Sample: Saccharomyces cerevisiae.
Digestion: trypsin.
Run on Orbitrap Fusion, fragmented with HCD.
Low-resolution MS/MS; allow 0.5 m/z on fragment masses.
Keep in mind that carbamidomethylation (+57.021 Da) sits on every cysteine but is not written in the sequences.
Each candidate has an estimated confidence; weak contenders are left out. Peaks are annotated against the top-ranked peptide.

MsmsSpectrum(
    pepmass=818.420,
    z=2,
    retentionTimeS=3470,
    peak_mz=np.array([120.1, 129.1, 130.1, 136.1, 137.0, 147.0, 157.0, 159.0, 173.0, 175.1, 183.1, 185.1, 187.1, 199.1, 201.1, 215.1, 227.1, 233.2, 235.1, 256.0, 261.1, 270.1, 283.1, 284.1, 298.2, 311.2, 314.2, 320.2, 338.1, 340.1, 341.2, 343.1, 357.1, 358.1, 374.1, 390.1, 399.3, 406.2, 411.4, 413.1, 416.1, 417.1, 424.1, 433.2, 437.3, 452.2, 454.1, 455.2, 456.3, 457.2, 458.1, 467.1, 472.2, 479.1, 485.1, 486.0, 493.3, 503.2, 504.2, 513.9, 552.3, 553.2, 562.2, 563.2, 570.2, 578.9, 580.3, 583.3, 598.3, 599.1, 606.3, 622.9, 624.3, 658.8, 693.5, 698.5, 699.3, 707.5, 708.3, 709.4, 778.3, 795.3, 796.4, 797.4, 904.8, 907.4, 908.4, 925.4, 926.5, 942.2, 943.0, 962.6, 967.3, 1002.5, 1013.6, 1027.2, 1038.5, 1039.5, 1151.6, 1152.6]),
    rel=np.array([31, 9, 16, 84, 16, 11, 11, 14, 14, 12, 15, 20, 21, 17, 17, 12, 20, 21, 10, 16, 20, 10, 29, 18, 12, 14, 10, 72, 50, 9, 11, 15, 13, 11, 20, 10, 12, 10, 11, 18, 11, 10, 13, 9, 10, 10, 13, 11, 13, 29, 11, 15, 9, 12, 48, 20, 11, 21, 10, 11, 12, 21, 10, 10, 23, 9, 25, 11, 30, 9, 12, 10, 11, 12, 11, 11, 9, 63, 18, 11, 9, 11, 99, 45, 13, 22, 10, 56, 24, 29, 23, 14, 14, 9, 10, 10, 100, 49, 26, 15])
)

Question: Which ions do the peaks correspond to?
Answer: 256.0 = y2 +TK(+8), 343.1 = y3 +S, 456.3 = y4 +L, 699.3 = y6 +QD, 796.4 = y7 +P, 925.4 = y8 +E, 1038.5 = y9 +I, 1151.6 = y10 +I, 175.1 = b2 +SS, 338.1 = b3 +Y, 485.1 = b4 +F, 598.3 = b5 +I, 553.2 = y5-H2O, 157.0 = b2-H2O, 320.2 = b3-H2O, 467.1 = b4-H2O, 580.3 = b5-H2O, 147.0 = a2, 457.2 = a4, 570.2 = a5, 120.1 = imm(F), 136.1 = imm(Y), 486.0 = b4 isotope, 599.1 = b5 isotope, 797.4 = y7 isotope, 926.5 = y8 isotope, 1039.5 = y9 isotope, 1152.6 = y10 isotope

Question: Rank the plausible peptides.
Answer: SSYFIIEPQDLSTK(+8)
Probability: 0.99

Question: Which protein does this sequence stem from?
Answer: Midasin (MDN1, Q12019), residues 250 to 263.